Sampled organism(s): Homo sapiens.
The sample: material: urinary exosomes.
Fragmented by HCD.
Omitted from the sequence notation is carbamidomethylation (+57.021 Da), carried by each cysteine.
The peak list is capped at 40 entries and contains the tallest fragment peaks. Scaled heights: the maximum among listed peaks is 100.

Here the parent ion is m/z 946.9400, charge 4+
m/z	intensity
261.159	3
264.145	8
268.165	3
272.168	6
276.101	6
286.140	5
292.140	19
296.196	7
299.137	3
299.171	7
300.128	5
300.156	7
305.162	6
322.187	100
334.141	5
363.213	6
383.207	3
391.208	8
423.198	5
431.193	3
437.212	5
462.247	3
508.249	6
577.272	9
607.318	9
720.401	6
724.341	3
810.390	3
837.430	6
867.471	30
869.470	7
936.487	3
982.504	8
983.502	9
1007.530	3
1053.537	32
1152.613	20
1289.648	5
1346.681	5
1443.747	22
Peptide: NASN[Deamidated]SCTVLSLLGAPCAFMGSMAPGHVADFLVADFR, 45% / N[Deamidated]ASNSCTVLSLLGAPCAFMGSMAPGHVADFLVADFR, 35% / NASNSCTVLSLLGAPCAFMGSMAPGHVADFLVADFR as its M+1 isotope, 10%
Species: Homo sapiens
Assignments, assuming the first: 322.187 (y2 +FR), 437.212 (y3 +D), 508.249 (y4 +A), 607.318 (y5 +V), 720.401 (y6 +L), 867.471 (y7 +F), 982.504 (y8 +D), 1053.537 (y9 +A), 1152.613 (y10 +V), 1289.648 (y11 +H), 1346.681 (y12 +G), 1443.747 (y13 +P), 305.162 (y2-17), 261.159 (int(FL)), 276.101 (int(MGS)), 286.140 (int(VAD)), 292.140 (int(PGH)), 334.141 (int(ADF)), 391.208 (int(PGHV)), 423.198 (int(HVAD)), 462.247 (int(PGHVA)), 577.272 (int(PGHVAD)), 983.502 (y8 M+1)